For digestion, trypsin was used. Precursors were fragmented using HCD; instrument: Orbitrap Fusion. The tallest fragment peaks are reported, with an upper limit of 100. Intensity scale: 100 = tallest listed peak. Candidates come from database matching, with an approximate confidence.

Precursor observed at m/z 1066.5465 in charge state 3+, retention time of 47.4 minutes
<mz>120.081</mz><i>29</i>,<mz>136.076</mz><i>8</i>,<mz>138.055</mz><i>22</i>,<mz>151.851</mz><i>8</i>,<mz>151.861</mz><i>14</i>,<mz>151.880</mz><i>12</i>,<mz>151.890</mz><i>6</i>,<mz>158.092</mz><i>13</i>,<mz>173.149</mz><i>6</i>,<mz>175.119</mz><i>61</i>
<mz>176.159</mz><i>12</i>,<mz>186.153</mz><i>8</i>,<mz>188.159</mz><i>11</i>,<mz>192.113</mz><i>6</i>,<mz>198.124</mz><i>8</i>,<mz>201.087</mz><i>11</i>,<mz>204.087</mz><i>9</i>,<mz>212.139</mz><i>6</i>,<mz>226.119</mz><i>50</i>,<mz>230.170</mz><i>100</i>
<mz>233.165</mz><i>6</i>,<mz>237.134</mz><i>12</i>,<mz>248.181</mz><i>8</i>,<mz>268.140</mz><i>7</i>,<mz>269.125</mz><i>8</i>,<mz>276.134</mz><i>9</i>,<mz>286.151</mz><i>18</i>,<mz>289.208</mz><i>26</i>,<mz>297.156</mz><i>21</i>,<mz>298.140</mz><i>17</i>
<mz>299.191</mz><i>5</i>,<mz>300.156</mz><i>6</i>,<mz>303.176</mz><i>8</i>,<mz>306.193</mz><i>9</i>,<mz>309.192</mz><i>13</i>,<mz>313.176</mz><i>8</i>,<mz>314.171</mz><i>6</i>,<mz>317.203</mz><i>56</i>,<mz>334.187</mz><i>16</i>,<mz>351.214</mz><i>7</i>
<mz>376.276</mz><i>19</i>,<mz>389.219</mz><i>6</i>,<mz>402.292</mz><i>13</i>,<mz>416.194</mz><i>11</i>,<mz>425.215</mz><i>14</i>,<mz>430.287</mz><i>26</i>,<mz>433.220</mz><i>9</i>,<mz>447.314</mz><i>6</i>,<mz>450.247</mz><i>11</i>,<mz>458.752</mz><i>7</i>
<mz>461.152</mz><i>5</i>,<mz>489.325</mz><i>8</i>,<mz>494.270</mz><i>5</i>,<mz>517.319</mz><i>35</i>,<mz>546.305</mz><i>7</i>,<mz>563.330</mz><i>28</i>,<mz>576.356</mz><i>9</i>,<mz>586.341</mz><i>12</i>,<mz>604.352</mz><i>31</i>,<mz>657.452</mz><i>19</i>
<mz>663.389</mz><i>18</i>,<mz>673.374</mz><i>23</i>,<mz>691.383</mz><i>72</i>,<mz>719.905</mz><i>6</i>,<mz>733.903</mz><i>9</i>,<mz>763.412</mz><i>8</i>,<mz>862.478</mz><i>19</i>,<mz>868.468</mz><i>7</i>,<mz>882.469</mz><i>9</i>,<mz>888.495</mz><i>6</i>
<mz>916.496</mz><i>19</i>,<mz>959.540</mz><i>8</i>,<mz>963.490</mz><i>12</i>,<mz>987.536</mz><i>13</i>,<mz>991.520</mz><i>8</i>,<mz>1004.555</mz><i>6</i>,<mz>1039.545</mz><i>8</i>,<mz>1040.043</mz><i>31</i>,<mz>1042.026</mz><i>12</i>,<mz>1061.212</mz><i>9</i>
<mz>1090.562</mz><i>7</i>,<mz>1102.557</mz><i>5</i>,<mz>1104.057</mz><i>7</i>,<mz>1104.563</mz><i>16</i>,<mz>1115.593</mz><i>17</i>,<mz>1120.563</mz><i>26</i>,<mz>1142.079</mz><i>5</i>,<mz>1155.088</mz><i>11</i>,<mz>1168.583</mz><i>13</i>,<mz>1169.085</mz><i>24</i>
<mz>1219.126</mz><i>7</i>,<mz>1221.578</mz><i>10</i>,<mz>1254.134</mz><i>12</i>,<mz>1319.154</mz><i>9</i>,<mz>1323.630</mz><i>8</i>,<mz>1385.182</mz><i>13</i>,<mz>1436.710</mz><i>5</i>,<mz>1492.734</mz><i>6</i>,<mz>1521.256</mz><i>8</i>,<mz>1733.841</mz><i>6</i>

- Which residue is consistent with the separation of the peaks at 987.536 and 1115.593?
  Between the peaks lies a gap of 128.057, matching glutamine (Q), for which the residue mass is 128.059.

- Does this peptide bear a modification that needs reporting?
  Yes. The peptide carries the following: a TMT 6/10/11-plex tag on the N-terminus.

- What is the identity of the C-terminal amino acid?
  R (arginine).

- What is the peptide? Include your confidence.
  1) (tmt)-SLSSSPQAQPPRPAELSDEEVAELFQR (99%)

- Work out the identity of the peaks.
  - 230.17: cleaved tag
- 691.38: b5
- 175.12: y1
- 317.20: b1
- 226.12: internal PQ
- 517.32: b3
- 604.35: b4
- 120.08: immonium F
- 563.33: y4
- 430.29: b2
- 1120.56: y9
- 289.21: a1
- 1169.09: b20 2+ iso1
- 673.37: b5-H2O
- 297.16: internal PQA
- 862.48: y7
- 916.50: b7
- 663.39: a5
- 286.15: y2-NH3
- 298.14: internal PAE
- 1115.59: b9
- 1104.56: b19 2+ iso1
- 425.22: internal PQAQ
- 1168.58: b20 2+
- 158.09: y1-NH3
- 402.29: a2
- 987.54: b8
- 1042.03: y18 2+
- 1254.13: y22 2+
- 586.34: b4-H2O
- 450.25: y3
- 201.09: internal AE
- 576.36: a4
- 433.22: y3-NH3
- 276.13: internal FQ
- 303.18: y2
- 763.41: y6
- 991.52: y8
- 489.33: a3
- 1039.55: b18 2+
- 198.12: internal PQ-CO
- 959.54: a8
- 1104.06: b19 2+
- 546.31: y4-NH3
- 351.21: internal PPR
- 389.22: internal LFQ
- 314.17: internal AEL
- 300.16: internal EVA
- 888.50: a7
- 461.15: internal SDEE
- 1102.56: y9-H2O

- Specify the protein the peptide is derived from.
  GRIP1-associated protein 1 (Gripap1, Q9JHZ4), residues 684 to 710.

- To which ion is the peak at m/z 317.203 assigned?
  Identity of m/z 317.203: b1 - the first residue (S), charge 1+.

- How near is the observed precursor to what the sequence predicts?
  The calculated m/z equals 1066.5474; accordingly, the error equals -0.8 ppm.